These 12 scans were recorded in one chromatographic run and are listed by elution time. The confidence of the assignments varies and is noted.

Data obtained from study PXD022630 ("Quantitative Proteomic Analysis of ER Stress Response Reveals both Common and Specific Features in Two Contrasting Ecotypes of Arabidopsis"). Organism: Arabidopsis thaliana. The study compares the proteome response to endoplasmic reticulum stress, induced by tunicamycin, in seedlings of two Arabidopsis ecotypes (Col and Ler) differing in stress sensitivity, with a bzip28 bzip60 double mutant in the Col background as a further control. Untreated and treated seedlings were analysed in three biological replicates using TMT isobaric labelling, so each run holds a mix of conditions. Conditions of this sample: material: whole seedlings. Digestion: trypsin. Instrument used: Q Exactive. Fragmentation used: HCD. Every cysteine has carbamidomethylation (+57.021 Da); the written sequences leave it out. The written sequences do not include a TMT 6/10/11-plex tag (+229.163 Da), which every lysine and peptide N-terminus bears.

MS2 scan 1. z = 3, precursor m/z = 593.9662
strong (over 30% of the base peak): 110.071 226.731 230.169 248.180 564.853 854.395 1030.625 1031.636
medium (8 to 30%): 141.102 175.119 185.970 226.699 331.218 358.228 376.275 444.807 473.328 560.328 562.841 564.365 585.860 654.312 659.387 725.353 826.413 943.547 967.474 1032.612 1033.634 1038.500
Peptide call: unassigned

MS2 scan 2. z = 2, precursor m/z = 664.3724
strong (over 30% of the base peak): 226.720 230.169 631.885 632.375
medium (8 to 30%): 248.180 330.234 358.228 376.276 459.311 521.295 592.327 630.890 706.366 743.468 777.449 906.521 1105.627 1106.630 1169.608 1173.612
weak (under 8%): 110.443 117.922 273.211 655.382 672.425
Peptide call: QYANVM[+15.9949]K
Assignment confidence: good, 95%
Next best: -
Fragment annotation:
230.169	tag ion
330.234	a1
358.228	b1
376.276	y1
459.311	y2-CH4SO
521.295	b2
592.327	b3
632.375	precursor-CH4SO 2+
655.382	precursor-H2O 2+
672.425	y4-CH4SO
706.366	b4
743.468	y5-CH4SO
906.521	y6-CH4SO

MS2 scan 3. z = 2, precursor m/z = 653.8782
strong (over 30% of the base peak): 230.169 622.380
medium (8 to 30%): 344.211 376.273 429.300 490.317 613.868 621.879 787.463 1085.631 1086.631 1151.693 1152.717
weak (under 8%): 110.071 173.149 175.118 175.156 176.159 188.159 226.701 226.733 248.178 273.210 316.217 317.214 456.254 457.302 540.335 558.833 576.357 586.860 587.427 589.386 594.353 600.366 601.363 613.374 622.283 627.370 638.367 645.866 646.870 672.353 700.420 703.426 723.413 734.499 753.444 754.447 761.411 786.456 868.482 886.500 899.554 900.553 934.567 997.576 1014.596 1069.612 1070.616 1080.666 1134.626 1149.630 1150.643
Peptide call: NIM[+15.9949]NVNK
Assignment confidence: good, 95%
Next best: -
Fragment annotation:
230.169	tag ion
316.217	a1
344.211	b1
376.273	y1
429.300	a2
490.317	y2
540.335	b3-CH4SO
589.386	y3
621.879	precursor-CH4SO 2+
703.426	y4
753.444	b5-CH4SO
786.456	y5-CH4SO
899.554	y6-CH4SO

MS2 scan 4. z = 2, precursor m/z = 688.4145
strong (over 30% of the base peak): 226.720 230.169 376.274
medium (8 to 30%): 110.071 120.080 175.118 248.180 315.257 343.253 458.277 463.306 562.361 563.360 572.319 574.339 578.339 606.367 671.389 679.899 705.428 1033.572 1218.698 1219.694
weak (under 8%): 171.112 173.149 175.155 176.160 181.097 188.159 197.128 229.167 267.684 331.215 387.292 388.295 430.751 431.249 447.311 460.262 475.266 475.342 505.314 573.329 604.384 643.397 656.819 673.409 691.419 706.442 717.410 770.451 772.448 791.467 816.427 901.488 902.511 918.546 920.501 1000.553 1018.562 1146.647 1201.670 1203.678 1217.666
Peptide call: IDNVVTEK
Assignment confidence: good, 90%
Next best: -
Fragment annotation:
230.169	tag ion
315.257	a1
343.253	b1
376.274	y1
458.277	b2
505.314	y2
572.319	b3
573.329	b3 isotope
606.367	y3
643.397	a4
671.389	b4
679.899	precursor-NH3 2+
705.428	y4
706.442	y4 isotope
770.451	b5
918.546	y6
1000.553	b7
1033.572	y7

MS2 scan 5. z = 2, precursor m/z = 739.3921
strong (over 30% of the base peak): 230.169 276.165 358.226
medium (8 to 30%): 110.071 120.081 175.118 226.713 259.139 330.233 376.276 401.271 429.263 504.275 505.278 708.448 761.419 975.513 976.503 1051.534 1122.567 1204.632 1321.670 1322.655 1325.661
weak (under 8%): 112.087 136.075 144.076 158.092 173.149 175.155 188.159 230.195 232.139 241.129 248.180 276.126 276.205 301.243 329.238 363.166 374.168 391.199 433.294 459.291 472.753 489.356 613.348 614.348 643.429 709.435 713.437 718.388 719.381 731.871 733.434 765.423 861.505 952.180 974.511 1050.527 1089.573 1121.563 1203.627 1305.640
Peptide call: not identified

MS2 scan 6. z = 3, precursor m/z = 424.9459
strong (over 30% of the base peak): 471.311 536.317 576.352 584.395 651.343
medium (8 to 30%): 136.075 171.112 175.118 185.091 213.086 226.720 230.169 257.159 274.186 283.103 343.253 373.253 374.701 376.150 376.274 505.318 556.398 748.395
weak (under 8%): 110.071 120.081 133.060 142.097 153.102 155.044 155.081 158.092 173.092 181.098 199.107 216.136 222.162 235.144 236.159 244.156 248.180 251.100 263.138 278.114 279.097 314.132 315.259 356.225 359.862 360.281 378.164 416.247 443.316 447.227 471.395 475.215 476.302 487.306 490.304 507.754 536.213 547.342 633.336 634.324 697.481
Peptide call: LQLIAEK
Assignment confidence: tentative, 60%
Next best: LQLLAEK (speculative, 35%)
The I/L forms fit the peaks equally well.
Fragment annotation, taking the likeliest candidate:
230.169	tag ion
244.156	y2-H2O 2+
315.259	a1
343.253	b1
376.274	y1
443.316	a2
471.311	b2
487.306	y2-H2O
505.318	y2
556.398	a3
576.352	y3
584.395	b3
697.481	b4

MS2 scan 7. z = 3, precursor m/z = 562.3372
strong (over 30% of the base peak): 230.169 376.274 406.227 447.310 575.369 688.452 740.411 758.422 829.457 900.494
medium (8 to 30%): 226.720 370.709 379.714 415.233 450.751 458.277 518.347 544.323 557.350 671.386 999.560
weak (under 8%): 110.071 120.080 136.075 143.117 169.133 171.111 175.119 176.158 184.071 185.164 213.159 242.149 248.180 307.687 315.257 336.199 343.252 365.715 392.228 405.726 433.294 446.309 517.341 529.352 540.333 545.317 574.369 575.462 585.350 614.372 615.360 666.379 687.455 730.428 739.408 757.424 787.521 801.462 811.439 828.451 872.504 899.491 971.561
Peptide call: no peptide assigned
Part of the spectrum fits: IDVGGSAAVLGAAK, 3+, precursor 563.01. Ions: y1 376.274, y2 447.310, b2 458.277, y3 518.347, b3 557.350, y4 575.369, b4 614.372, b5 671.386, y5 688.452, b6 758.422, y6 787.521, b7 829.457, b8 900.494, b9 999.560

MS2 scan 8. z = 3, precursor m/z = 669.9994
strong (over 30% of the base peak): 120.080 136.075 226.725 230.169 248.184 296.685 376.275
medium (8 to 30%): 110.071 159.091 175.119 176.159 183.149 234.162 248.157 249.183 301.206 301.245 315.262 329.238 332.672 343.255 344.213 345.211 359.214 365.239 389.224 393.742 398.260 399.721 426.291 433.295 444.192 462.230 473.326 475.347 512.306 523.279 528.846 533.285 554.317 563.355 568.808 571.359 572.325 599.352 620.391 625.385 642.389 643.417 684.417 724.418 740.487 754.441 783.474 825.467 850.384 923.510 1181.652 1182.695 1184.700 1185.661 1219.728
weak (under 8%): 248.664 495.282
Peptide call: NPALEAIGYCIDGTER
Assignment confidence: good, 85%
Next best: another sequence or form (speculative, 15%)
Fragment annotation:
136.075	immonium Y
175.119	y1
230.169	tag ion
344.213	b1
462.230	y4
495.282	b3-NH3
512.306	b3
625.385	b4
754.441	b5
825.467	b6
850.384	y7

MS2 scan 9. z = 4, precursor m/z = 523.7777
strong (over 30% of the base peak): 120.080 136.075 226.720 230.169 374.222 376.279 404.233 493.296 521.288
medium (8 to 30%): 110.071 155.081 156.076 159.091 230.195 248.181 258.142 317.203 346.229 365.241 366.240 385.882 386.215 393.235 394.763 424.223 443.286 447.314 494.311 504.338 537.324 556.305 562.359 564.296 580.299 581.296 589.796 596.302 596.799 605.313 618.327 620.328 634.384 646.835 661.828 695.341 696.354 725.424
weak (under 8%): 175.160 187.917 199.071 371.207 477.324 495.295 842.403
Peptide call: no confident match

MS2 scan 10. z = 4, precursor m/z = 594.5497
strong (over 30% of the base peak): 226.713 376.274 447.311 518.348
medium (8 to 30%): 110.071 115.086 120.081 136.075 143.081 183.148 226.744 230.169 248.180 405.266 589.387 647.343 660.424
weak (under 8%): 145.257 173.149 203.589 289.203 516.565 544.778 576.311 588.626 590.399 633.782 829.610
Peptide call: unknown

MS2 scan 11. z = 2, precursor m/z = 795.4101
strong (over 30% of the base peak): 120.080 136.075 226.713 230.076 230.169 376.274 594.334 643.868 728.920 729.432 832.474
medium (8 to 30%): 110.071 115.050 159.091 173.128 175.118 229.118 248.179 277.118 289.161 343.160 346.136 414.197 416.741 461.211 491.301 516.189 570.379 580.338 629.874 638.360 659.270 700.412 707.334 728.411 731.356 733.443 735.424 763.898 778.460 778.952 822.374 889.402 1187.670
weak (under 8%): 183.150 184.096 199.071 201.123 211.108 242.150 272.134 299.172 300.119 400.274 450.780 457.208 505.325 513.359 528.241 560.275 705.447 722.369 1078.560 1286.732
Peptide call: unassigned

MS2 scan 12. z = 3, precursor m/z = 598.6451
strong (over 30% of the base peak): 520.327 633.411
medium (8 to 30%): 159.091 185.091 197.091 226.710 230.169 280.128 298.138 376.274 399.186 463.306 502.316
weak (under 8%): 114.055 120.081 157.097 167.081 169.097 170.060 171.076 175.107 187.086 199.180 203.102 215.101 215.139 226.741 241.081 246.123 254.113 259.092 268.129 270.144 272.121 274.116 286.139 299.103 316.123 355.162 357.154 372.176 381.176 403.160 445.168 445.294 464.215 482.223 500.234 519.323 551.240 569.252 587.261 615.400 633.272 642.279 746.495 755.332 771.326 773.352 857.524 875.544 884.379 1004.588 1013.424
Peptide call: unassigned